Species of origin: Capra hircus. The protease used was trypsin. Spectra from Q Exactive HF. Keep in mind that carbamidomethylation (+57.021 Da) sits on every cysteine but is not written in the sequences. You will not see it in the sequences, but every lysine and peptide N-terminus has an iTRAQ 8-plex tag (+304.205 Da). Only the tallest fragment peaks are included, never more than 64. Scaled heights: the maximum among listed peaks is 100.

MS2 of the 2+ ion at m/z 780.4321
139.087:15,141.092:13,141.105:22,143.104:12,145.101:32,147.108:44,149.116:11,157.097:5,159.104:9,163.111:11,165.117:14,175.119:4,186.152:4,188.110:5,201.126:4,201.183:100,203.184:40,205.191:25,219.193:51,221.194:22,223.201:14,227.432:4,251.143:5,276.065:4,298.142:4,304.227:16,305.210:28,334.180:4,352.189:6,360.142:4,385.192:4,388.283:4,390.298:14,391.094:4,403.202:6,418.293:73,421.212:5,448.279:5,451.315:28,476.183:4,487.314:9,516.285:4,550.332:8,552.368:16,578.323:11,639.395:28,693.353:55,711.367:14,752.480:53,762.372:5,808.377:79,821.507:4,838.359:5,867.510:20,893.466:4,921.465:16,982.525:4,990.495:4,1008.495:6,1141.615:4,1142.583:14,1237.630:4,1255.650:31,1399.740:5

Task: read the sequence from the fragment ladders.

Precursor m/z 780.4321 at 2+ works out to 1558.850 Da neutral mass.

The y series goes from the C-terminus, and its starting value is water plus a proton (19.018):
y1 451.315: +432.297 = K(+304.21)
y2 552.368: +101.053 = T
y3 639.395: +87.027 = S
y4 752.480: +113.085 = L/I
y5 867.510: +115.030 = tentatively D
y6 982.525: +115.015 = D
Delta mass, final y ion to intact peptide (MH+): 577.33 = a gap that could be C(+57.02) + L/I, or S + W, after taking off the terminal +304.21

Stepping through the b ions from the N-terminus, beginning from a proton (1.007):
b1 418.293: +417.286 = L/I with the terminal +304.21
b2 578.323: +160.030 = C(+57.02)
b3 693.353: +115.030 = D
b4 808.377: +115.024 = tentatively D
b5 921.465: +113.088 = L/I
b6 1008.495: +87.030 = S
Subtracting water and the last b ion from MH+: 533.35 = a gap that could be K(+304.21) + T

Reading, N- to C-terminus: LCD[115.024 Da]LSTK (unresolved stretches are given as masses). L stands for leucine or isoleucine, which have the same mass.

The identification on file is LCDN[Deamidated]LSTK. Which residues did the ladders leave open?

Gap 115.024 -> N[Deamidated] (115.027)
Calculated mass 1558.849 Da; observed 1558.850 Da.

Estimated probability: 99%
Ion assignments: y1 451.315 | y2 552.368 | y3 639.395 | y4 752.480 | y5 867.510 | y6 982.525 | y7 1142.583 | b1 418.293 | b2 578.323 | b3 693.353 | b4 808.377 | b5 921.465 | b6 1008.495 | b6-H2O 990.495 | a1 390.298 | a2 550.332 | a5 893.466 | int. CDN[Deamidated] 391.094 | whole tag 305.210